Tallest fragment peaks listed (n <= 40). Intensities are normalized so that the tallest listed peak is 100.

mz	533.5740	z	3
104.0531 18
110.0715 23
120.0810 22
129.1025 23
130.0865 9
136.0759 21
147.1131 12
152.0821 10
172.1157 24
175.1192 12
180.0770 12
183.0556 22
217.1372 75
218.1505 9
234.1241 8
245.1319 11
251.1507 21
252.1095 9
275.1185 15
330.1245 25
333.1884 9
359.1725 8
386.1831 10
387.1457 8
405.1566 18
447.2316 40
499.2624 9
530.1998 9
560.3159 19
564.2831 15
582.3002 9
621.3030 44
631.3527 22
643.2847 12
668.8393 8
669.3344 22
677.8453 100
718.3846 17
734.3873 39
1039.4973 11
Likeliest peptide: not identified
Neutral mass: 1597.700 Da

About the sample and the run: The sample derives from Borreliella burgdorferi. Recorded for this sample: run type: fraction series; strain: B31-5A4; extract: total proteome, high pH reversed-phase fractionation; fraction: fraction 6.